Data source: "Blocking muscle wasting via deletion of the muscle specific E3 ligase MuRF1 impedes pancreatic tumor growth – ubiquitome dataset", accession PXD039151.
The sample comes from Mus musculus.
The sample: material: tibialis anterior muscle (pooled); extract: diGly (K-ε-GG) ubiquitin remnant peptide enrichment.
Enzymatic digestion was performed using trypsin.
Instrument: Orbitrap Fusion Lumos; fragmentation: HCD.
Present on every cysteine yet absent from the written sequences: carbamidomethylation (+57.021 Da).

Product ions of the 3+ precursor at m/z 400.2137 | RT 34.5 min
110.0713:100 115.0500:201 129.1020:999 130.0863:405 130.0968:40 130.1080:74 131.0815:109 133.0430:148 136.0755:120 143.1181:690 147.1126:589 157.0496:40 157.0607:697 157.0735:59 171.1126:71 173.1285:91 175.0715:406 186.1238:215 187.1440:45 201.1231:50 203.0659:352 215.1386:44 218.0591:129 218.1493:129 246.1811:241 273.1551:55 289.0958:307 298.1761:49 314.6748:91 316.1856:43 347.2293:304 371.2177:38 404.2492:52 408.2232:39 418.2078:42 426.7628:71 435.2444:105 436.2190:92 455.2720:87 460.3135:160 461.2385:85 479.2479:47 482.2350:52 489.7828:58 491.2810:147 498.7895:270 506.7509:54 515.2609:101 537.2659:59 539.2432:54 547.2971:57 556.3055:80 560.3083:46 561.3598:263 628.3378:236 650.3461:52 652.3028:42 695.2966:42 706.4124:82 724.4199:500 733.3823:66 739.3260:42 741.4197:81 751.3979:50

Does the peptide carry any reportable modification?
No, none.

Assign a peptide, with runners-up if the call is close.
1) SDSGKYTLTVK 99%

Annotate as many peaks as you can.
129.10 is y1-H2O, 130.09 is y1-NH3, 136.08 is Y immonium, 147.11 is y1, 173.13 is internal TV-CO, 175.07 is a2, 186.12 is internal GK, 187.14 is internal TL-CO, 201.12 is internal TV, 203.07 is b2, 215.14 is internal TL, 246.18 is y2, 273.16 is internal SGK, 298.18 is internal TLT-H2O, 316.19 is internal TLT, 347.23 is y3, 426.76 is y7(2+), 436.22 is internal SGKY, 455.27 is y8(2+), 460.31 is y4, 479.25 is internal YTLT, 489.78 is y9-H2O(2+), 498.79 is y9(2+), 547.30 is y10-H2O(2+), 556.31 is y10(2+), 561.36 is y5, 706.41 is y6-H2O, 724.42 is y6, 739.33 is b7
Another precursor seems to contribute: GLCGAIHSSVAK, 3+, precursor 400.54. Ions: 171.11 is b2, 218.15 is y2, 404.25 is y4, 491.28 is y5, 628.34 is y6, 741.42 is y7